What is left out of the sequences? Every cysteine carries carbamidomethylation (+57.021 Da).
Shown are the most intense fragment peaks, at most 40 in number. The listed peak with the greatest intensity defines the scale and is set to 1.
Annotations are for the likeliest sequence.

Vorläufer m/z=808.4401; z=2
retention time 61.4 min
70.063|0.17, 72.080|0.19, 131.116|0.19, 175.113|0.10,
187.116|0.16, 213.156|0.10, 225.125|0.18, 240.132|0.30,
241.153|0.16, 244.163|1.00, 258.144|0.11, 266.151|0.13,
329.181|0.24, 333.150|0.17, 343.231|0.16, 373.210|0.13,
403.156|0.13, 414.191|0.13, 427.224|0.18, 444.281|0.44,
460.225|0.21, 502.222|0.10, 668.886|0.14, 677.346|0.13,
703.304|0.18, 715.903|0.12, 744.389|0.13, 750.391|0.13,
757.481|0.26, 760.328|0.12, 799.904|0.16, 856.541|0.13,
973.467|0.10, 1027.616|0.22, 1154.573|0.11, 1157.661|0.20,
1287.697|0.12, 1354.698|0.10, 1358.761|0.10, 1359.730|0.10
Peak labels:
y(2) +PK: 244.16
y(3) +V: 343.23
y(4) +T: 444.28
y(7) +LTV: 757.48
y(8) +V: 856.54
y(10) +NG: 1027.62
y(12) +ME: 1287.70
b(3) +VSA: 258.14
b(4) +A: 329.18
b(5) +M: 460.23
b(7) +EN: 703.30
b(8) +G: 760.33
y(15)-NH3(2+): 750.39
b(3)-H2O: 240.13
b(12)-H2O: 1154.57
b(14)-H2O: 1354.70
P immonium: 70.06
V immonium: 72.08
Top candidate: VSAAMENGVLTVTVPK (99%)
Chemical formula: C70H122N18O23S
Calculated monoisotopic mass: 1614.8651 Da
Error: +0.3 ppm
Share of listed intensity explained: 58%
Measured neutral mass: 1614.866 Da
Residues the ladder does not order: V1-A3, L10-V12, P15-K16

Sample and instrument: Sample origin: Morus alba. Sample conditions: material: suspension culture cells; extract: total protein, phenol extraction, tryptic digest; time: 24 h. Proteins were digested with trypsin. For these measurements the instrument was 6550 iFunnel Q-TOF LC/MS and fragmentation was done by CID.